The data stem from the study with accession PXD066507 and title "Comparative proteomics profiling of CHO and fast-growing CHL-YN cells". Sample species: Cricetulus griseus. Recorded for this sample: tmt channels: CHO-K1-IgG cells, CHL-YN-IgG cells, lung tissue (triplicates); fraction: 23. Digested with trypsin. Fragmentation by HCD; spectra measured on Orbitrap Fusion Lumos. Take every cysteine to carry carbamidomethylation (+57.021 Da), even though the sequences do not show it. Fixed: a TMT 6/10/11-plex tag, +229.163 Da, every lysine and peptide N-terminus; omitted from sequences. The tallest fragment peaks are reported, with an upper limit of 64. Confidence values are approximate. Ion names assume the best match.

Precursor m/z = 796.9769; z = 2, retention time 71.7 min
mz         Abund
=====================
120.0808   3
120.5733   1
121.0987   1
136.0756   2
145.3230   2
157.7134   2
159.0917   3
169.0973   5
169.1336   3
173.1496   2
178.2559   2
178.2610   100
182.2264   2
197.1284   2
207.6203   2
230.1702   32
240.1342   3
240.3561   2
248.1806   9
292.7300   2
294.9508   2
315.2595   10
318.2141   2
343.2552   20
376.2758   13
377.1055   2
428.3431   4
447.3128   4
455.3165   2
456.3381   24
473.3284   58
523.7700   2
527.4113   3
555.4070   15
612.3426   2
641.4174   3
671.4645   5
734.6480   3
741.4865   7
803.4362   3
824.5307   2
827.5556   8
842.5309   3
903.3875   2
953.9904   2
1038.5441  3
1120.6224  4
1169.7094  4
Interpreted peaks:
136.0756  Imm-Y
159.0917  Imm-W
230.1702  whole tag
315.2595  a1
343.2552  b1
376.2758  y1
428.3431  a2
455.3165  y2-18
456.3381  b2
473.3284  y2
527.4113  a3
555.4070  b3
741.4865  b4
824.5307  b5-18
842.5309  b5
1038.5441  y6
1120.6224  b7
Rank 1: LLVWTYDPK
Conf.: 0.99
Lower-ranked matches: none found
Elemental formula: C72[13C]8H123N13[15N]2O18
Matched intensity: 52%
Species: Cricetulus griseus
Measured neutral mass: 1591.939 Da
Order not fixed by the main ion series: Y6-D7